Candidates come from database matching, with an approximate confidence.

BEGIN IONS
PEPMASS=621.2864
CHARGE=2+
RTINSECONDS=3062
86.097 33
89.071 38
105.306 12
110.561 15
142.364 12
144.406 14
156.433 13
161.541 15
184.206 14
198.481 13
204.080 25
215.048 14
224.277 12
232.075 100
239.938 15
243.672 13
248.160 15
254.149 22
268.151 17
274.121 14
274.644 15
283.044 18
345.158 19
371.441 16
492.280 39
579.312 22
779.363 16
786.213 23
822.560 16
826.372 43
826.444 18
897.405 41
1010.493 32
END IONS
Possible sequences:
1) AC(cam)LAC(cam)SSPFTK: 99%
Theoretical neutral mass: 1240.5580 Da
Cleavages seen: 6 of 10
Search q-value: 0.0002
From protein: Xanthine dehydrogenase/oxidase (LOC115577014, A0A671YSL1)
Residues: 1303-1313
Neutral mass: 1240.558 Da
Order taken from the database: A1-C2, C5-S6, P8-F9, T10-K11
Ion assignments: {"imm L/I": 86.097, "a2": 204.080, "b2": 232.075, "y2": 248.160, "int(C(cam)L)": 274.121, "b3": 345.158, "y4": 492.280, "y5": 579.312, "y7": 826.372, "y8": 897.405, "y9": 1010.493}

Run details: The material is from Sparus aurata. Experimental condition: material: liver; trial: net handling; time: 45 days. The peptides come from proteins digested with trypsin. The mass spectrometer was Q Exactive.